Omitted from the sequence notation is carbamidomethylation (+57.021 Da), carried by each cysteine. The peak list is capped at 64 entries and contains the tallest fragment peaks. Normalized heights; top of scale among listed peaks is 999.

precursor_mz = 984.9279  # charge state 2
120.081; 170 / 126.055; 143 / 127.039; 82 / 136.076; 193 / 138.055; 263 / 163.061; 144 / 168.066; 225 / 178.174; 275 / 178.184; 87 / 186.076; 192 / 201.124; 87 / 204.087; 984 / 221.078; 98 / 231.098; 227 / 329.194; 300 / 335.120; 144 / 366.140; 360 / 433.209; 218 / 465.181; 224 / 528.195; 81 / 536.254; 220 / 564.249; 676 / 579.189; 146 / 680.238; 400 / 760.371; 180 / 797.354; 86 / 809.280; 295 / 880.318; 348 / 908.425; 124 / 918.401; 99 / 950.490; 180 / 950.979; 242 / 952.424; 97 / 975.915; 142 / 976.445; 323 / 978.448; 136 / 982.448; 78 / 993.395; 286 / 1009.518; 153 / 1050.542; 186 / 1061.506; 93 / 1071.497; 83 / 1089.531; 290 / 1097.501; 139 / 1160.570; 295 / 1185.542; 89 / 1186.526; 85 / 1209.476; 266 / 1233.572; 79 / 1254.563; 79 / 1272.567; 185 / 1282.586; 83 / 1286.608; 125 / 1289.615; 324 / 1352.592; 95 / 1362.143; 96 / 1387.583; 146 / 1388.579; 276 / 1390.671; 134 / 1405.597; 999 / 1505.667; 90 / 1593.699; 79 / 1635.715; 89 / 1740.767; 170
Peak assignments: 221.078 [y2] | 335.120 [y3] | 579.189 [y5] | 680.238 [y6] | 809.280 [y7] | 880.318 [y8] | 993.395 [y9] | 1209.476 [y11] | 1405.597 [y13] | 465.181 [b4] | 564.249 [b5] | 760.371 [b7] | 976.445 [b9] | 1089.531 [b10] | 1160.570 [b11] | 1289.615 [b12] | 1387.583 [y13-H2O] | 1388.579 [y13-NH3] | 536.254 [a5] | 975.915 [prec-H2O++] | 231.098 [int(ET)] | 120.081 [imm. F]
Top hit: FAMDVPVSELAETDENSD
Confidence: near certain
Precursor error: +5.4 ppm
Explained intensity: 49%
Bonds covered: 10 of 17
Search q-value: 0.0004
Protein match: Ankyrin-2 (Ank2, Q8C8R3)
Location: 2861-2878
Taxon: Mus musculus
Measured neutral mass: 1967.841 Da
Cleavage: one end was not made by the enzyme
Order not shown by the fragments: F1-D4, P6-V7, S8-E9, D14-E15, S17-D18

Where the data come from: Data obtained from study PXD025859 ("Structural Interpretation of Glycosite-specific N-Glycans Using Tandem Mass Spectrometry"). Conditions of this sample: organism: Mus musculus; material: brain; treatment: sialidase. Proteins were digested with trypsin. Precursors were fragmented using HCD; instrument: Orbitrap Fusion Lumos.